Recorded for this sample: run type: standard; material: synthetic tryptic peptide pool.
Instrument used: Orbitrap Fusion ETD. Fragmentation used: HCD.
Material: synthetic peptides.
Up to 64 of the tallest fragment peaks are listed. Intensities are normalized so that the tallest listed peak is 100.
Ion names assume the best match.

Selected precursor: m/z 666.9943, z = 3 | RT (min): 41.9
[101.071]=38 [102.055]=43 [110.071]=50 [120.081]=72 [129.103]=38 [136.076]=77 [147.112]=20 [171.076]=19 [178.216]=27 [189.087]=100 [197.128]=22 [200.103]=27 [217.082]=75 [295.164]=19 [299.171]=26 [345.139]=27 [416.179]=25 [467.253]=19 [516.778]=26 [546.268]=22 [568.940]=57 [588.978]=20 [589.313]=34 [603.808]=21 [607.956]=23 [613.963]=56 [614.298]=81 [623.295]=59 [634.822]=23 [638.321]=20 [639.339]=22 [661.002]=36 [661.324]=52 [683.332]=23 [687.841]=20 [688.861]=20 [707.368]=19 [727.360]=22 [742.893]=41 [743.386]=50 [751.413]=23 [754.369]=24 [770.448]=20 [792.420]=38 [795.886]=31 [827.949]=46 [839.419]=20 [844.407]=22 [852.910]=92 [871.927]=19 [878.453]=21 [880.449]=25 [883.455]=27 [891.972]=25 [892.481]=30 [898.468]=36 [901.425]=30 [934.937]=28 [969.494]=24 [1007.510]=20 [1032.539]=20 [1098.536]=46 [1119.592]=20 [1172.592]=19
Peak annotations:
y2 295.164
y4 546.268
y5 683.332
y6 754.369
y7 901.425
b7 898.468
b8 969.494
b9 1098.536
b10++ 623.295
b12++ 727.360
b13++ 795.886
b14++ 852.910
b5-H2O 638.321
b6-H2O 751.413
b7-H2O 880.449
b10-H2O++ 614.298
b14-NH3++ 844.407
a1 102.055
precursor-H2O+++ 661.002
precursor-NH3+++ 661.324
imm. Q 101.071
imm. H 110.071
imm. F 120.081
imm. Y 136.076
Likeliest peptide: EQLRELEAEFAHHNYL
Assignment confidence: 0.50
Competing matches: EQIRELEAEFAHHNYL (0.50)
The sequence fits with Ile and with Leu.